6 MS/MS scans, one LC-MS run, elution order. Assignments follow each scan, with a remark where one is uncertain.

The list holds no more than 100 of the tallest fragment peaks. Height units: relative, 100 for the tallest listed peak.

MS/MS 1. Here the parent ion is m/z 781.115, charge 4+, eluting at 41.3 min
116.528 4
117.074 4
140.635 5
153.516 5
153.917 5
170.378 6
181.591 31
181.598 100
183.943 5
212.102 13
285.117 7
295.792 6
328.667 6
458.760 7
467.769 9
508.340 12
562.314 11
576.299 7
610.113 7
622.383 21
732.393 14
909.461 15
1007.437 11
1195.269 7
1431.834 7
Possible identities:
#1 [TMTpro]-TS[Phospho]SFAEPGGGGGGGGGGPGGSASGPGGTGGGK[TMTpro] - very weak, 25%
#2 [TMTpro]-TSS[Phospho]FAEPGGGGGGGGGGPGGSASGPGGTGGGK[TMTpro] - very weak, 25%
#3 [TMTpro]-T[Phospho]SSFAEPGGGGGGGGGGPGGSASGPGGTGGGK[TMTpro] - very weak, 10%
Fragment annotation, assuming the first:
508.340,y2
622.383,y4
467.769,y8(2+)
1007.437,b6
458.760,y8-H2O(2+)
562.314,b3-H3PO4
909.461,b6-H3PO4
212.102,internal-PGG

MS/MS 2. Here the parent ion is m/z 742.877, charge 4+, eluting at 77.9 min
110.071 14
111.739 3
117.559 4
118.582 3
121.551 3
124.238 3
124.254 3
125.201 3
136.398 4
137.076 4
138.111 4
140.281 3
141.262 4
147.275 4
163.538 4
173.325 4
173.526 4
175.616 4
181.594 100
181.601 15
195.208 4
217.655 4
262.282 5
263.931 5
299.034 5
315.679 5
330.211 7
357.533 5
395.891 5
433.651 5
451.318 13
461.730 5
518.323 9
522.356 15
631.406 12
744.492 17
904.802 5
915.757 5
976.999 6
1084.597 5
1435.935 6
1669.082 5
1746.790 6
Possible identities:
#1 [TMTpro]-NVIIWGNHS[Phospho]STQYPDVNHAK[TMTpro] - very weak, 35%
#2 [TMTpro]-NVIIWGNHSS[Phospho]TQYPDVNHAK[TMTpro] - very weak, 30%
#3 [TMTpro]-NVIIWGNHSST[Phospho]QYPDVNHAK[TMTpro] - very weak, 15%
#4 [TMTpro]-NVIIWGNHSSTQY[Phospho]PDVNHAK[TMTpro] - very weak, 10%
Fragment annotation, assuming the first:
451.318,y1
522.356,y2
330.211,y3(2+)
1084.597,y7
518.323,b2
631.406,b3
744.492,b4
110.071,imm H

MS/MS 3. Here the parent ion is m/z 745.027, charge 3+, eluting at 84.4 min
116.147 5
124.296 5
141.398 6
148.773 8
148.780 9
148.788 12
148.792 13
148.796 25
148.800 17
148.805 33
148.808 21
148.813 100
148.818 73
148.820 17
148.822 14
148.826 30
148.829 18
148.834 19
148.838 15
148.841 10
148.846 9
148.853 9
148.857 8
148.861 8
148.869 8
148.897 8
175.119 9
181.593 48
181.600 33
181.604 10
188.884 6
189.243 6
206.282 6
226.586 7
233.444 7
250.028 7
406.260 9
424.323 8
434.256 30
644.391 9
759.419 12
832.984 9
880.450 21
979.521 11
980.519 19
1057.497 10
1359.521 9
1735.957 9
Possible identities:
#1 [TMTpro]-EPLDDGGS[Phospho]VVTNYVVER - strong, 90%
Chemical formula: C87[13C]7H151N22[15N]2O36P | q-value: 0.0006
Fragment annotation:
175.119,y1
880.450,y7
979.521,y8
434.256,b1
644.391,b3
759.419,b4
406.260,a1

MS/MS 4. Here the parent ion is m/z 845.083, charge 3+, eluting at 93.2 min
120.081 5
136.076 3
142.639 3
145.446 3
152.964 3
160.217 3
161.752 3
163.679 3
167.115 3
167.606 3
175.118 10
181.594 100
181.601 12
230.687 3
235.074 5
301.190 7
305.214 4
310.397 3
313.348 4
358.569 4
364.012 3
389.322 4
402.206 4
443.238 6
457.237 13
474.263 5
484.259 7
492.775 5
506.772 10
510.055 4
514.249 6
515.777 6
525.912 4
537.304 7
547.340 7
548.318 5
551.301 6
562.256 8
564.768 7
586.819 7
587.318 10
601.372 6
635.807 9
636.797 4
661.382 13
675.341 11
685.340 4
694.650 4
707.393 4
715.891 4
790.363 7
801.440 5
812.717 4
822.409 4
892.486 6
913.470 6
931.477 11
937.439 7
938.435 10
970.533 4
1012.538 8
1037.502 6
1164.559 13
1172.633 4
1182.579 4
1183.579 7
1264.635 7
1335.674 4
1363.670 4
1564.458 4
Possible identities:
#1 [TMTpro]-RGT[Phospho]GGVDTAAVGAVFDISNADR - weak, 50%
#2 [TMTpro]-RGTGGVDT[Phospho]AAVGAVFDISNADR - weak, 50%
Fragment annotation, assuming the first:
175.118,y1
562.256,y5
675.341,y6
790.363,y7
937.439,y8
1164.559,y11
514.249,b7(2+)
564.768,b8(2+)
635.807,b10(2+)
685.340,b11(2+)
601.372,b3-H3PO4
301.190,b3-H3PO4(2+)
515.777,b8-H3PO4(2+)
551.301,b9-H3PO4(2+)
1172.633,b10-H3PO4
586.819,b10-H3PO4(2+)
120.081,imm F
305.214,whole tag

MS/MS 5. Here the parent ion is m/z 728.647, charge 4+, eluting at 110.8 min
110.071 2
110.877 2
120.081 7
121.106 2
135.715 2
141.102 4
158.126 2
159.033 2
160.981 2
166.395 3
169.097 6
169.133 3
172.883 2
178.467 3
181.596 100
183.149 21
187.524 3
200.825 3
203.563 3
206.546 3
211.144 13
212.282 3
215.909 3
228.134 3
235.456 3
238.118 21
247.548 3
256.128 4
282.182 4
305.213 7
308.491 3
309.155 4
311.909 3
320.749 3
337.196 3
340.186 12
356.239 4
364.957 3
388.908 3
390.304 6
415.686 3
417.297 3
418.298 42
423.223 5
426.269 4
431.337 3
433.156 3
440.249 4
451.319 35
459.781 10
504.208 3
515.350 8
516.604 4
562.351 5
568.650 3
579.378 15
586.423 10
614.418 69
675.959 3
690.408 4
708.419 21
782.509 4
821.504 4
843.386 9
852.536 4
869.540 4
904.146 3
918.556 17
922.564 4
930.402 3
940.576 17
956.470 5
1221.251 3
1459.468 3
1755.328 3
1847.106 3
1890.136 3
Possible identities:
#1 [TMTpro]-LPVPASAPLETAS[Phospho]FDLPIEQK[TMTpro] - moderate, 65%
#2 [TMTpro]-LPVPASAPLET[Phospho]ASFDLPIEQK[TMTpro] - very weak, 30%
Fragment annotation, assuming the first:
451.319,y1
579.378,y2
708.419,y3
821.504,y4
918.556,y5
459.781,y5(2+)
418.298,b1
515.350,b2
614.418,b3
782.509,b5
869.540,b6
940.576,b7
562.351,y2-NH3
690.408,y3-H2O
922.564,b7-H2O
390.304,a1
586.423,a3
141.102,internal-PA-CO
169.097,internal-PA
183.149,internal-PL-CO
211.144,internal-PL
238.118,internal-PAS-H2O
256.128,internal-PAS
282.182,internal-APL
340.186,internal-PLE
120.081,imm F
305.213,whole tag

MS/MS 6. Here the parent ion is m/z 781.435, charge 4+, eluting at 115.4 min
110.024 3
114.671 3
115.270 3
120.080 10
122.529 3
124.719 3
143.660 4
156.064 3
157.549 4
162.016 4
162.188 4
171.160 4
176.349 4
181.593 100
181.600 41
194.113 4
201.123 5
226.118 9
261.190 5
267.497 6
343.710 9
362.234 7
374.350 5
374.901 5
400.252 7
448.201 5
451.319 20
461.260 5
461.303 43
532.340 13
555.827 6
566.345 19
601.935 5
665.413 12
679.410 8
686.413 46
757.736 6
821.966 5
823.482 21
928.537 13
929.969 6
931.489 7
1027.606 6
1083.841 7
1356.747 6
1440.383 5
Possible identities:
#1 [TMTpro]-GVPQIEVTFDIDANGILNVSAVDK[TMTpro] - strong, 90%
Chemical formula: C127[13C]14H230N30[15N]4O44 | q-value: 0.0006
Fragment annotation:
451.319,y1
566.345,y2
665.413,y3
823.482,y5
362.234,b1
461.303,b2
686.413,b4
928.537,b6
1027.606,b7
120.080,imm F

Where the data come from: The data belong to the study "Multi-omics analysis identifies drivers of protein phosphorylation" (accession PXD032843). The specimen is from Mus musculus. Sample details: strain: Collaborative Cross strains (mixed in multiplex); material: heart; treatment: fasted 6 hours; extract: Fe-NTA phosphopeptide enrichment; multiplexed samples: male and female mice of 58 Collaborative Cross strains plus pooled reference. The enzyme used for digestion was trypsin. Fragmentation mode: HCD.